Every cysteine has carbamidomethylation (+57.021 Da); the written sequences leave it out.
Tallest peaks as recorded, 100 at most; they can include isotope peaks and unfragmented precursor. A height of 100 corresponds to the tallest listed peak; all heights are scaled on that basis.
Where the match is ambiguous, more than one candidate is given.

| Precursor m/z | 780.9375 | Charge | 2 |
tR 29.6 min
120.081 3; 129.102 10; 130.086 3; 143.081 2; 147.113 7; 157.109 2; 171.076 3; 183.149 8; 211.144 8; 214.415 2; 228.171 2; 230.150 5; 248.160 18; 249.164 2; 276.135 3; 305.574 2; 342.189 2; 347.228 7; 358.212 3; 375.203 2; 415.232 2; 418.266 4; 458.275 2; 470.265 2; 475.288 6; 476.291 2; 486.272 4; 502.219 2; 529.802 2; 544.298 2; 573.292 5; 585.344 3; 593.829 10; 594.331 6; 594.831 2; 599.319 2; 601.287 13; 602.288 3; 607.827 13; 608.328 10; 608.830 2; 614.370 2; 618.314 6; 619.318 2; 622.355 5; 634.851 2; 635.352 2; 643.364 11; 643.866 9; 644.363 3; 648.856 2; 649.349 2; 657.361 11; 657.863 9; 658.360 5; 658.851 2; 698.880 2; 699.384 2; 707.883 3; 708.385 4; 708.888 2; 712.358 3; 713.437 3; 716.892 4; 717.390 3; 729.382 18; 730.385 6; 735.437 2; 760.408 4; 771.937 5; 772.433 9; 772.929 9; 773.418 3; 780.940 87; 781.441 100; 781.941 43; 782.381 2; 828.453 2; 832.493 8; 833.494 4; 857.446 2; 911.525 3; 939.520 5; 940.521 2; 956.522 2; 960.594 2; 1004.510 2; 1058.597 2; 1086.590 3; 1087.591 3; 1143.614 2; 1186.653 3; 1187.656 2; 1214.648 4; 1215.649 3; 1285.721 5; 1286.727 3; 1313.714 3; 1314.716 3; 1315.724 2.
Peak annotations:
  781.441 precursor(2+) isotope
  780.940 precursor(2+)
  781.941 precursor(2+) 2nd isotope
  248.160 y2
  729.382 b6
  601.287 b5
  607.827 b11(2+)
  657.361 b12(2+)
  608.328 b11(2+) isotope
  129.102 y1-H2O
  657.863 b12(2+) isotope
  211.144 int. PL
  832.493 y8
  183.149 int. PL-CO
  347.228 y3
  147.113 y1
  475.288 y5
  730.385 b6 isotope
  622.355 y6
  573.292 a5
  1285.721 a12
  230.150 y2-H2O
  771.937 precursor-H2O(2+)
  939.520 b8
  658.360 b12(2+) 2nd isotope
  486.272 int. PLFGA
  833.494 y8 isotope
  708.385 b13(2+) isotope
  1214.648 b11
  418.266 y4
  358.212 int. PLF
  1086.590 b9
  1313.714 b12
  130.086 y1-NH3
  276.135 int. FGA
  602.288 b5 isotope
  1186.653 a11
  707.883 b13(2+)
  120.081 imm F
  1286.727 a12 isotope
  1087.591 b9 isotope
  911.525 a8
  1215.649 b11 isotope
  585.344 int. PLFGAV
  1314.716 b12 isotope
  712.358 b6-NH3
  342.189 b3
  228.171 int. VK
  940.521 b8 isotope
  698.880 b13-H2O(2+)
  699.384 b13-H2O(2+) isotope
  1143.614 b10
  1058.597 a9
  1187.656 a11 isotope
  608.830 b11(2+) 2nd isotope
  599.319 b11-NH3(2+)
  502.219 b4
  708.888 b13(2+) 2nd isotope
  415.232 int. PLFG
  470.265 b8(2+)
  735.437 y7
  1315.724 b12 2nd isotope
  960.594 y9
  249.164 y2 isotope
  476.291 y5 isotope
  375.203 int. FGAV
First choice: RGQCVKPLFGAVTK
Match probability: 0.99
Share of listed intensity explained: 81%
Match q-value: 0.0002
From protein: Fibrillin-1 (Fbn1, Q61554)
Position in protein: 669-682
Taxon: Mus musculus
Stretches of unproven order: R1-Q3

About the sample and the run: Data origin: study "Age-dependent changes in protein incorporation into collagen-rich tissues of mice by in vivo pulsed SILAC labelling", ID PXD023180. Species of origin: Mus musculus. The sample: treatment: pulsed SILAC heavy lysine diet. Proteins were subjected to digestion with trypsin. Fragmentation = HCD.